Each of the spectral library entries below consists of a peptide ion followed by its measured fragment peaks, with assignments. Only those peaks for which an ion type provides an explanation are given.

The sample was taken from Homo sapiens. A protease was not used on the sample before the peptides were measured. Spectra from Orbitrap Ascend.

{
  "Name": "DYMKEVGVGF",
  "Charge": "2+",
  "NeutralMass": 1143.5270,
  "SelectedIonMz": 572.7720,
  "peak_mz": [120.081,136.076,166.086,205.098,223.108,251.103,260.143,279.098,414.235,667.274,735.406,766.346,823.366,866.445,894.437,922.435,979.461],
  "rel_int": [84,69,59,7,100,75,7,13,10,11,19,13,27,36,9,30,10],
  "ion": ["Imm-F","Imm-Y","y1","y2-H2O","y2","a2","int MK","b2","int KEVG","b5","y7","b6","b7","y8","a8","b8","b9"]
}
Probability: 0.99

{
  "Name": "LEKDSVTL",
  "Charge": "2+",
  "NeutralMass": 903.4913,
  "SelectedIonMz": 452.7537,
  "peak_mz": [132.102,173.129,175.072,201.124,203.066,215.139,233.150,243.134,244.129,322.685,371.230,403.181,430.230,468.246,486.256,555.277,573.288,644.361,654.349,662.373,672.357,745.412,755.392,773.405,791.414],
  "rel_int": [48,8,10,13,12,67,100,29,11,23,8,10,21,7,19,29,12,27,25,71,82,36,26,50,47],
  "ion": ["y1","int VT-CO","int DS-CO","int VT","int DS","a2","y2","b2","int KD","y6-H2O++","b3","int DSVT","int KDSV","b4-H2O","b4","b5-H2O","b5","y6-H2O","b6-H2O","y6","b6","a7","b7-H2O","b7","y7"]
}
Probability: 0.99

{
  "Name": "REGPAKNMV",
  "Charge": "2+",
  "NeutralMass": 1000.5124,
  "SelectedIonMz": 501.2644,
  "peak_mz": [249.127,286.151,343.171,363.168,368.199,434.208,483.264,491.261,492.259,511.264,622.329,639.358,736.369,753.401,884.435,1001.515],
  "rel_int": [3,1,1,1,5,3,2,1,4,7,1,21,8,16,16,100],
  "ion": ["y2","b2","b3","y3","b7-H2O++","b8-NH3++","a5","y4","parent-H2O++","b5","b6-NH3","b6","b7-NH3","b7","b8","parent"]
}
Probability: 0.99

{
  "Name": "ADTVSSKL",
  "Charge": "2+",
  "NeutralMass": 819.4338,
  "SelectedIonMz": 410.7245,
  "peak_mz": [132.102,159.077,187.072,260.197,270.108,288.119,303.167,308.687,347.229,366.200,434.261,533.330,634.376,731.395,749.405],
  "rel_int": [10,11,17,25,22,9,13,10,11,12,100,25,36,11,10],
  "ion": ["y1","a2","b2","y2","b3-H2O","b3","int SSK","y6-H2O++","y3","y7-H2O++","y4","y5","y6","y7-H2O","y7"]
}
Probability: 0.99

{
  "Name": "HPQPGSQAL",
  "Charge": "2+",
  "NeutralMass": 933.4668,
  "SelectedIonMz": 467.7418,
  "peak_mz": [110.071,132.102,203.139,235.119,293.640,345.167,363.177,366.676,370.174,402.194,418.230,517.252,572.302,586.275,604.287,714.332,732.342,775.382,785.370,786.357,803.380],
  "rel_int": [12,41,33,25,12,44,33,6,7,12,7,24,8,32,29,74,100,9,23,13,59],
  "ion": ["Imm-H","y1","y2","b2","b6-H2O++","b3-H2O","b3","b7++","int QPGS","b8++","y4","b5","y6","b6-H2O","b6","b7-H2O","b7","a8","b8-H2O","b8-NH3","b8"]
}
Probability: 0.99